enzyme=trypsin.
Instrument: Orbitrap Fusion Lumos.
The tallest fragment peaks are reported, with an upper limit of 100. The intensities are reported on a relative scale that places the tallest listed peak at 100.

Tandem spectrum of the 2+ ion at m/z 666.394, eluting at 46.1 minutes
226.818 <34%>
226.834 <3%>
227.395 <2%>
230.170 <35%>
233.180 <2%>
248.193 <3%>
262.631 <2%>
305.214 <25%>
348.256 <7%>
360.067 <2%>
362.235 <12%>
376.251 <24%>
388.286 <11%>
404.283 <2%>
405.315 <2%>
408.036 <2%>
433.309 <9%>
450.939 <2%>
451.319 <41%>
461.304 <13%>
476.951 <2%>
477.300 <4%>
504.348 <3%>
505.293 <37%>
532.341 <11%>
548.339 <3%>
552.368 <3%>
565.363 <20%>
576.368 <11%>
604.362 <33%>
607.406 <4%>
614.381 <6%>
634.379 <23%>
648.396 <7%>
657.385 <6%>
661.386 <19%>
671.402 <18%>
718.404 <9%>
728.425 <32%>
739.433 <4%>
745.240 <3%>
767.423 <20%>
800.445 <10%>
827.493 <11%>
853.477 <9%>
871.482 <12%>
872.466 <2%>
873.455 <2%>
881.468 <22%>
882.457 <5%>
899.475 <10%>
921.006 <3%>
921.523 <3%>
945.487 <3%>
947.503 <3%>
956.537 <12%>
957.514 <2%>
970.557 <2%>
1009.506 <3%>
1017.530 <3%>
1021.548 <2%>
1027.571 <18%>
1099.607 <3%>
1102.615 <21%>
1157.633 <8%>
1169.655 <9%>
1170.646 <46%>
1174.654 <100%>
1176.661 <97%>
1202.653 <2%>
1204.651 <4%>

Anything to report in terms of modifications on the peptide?
Yep: a TMTpro tag on the N-terminus and a TMTpro tag on K7.

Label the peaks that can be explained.
- 451.319: y(1)+
- 614.381: y(2)+
- 671.402: y(3)+
- 800.445: y(4)+
- 871.482: y(5)+
- 970.557: y(6)+
- 362.235: b(1)+
- 461.304: b(2)+
- 532.341: b(3)+
- 661.386: b(4)+
- 718.404: b(5)+
- 881.468: b(6)+
- 853.477: y(5)-H2O+
- 433.309: a(2)+
- 504.348: a(3)+
- 657.385: parent-H2O++
- 305.214: tag ion

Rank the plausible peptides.
1) [TMTpro]-GVAEGYK[TMTpro] (confidence 0.99)

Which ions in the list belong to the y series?
y1, y2, y3, y4, y5 and y6.

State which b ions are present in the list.
b1, b2, b3, b4, b5 and b6.

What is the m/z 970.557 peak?
m/z 970.557 is identified as y(6)+, representing the last 6 residues (VAEGYK), charge 1+.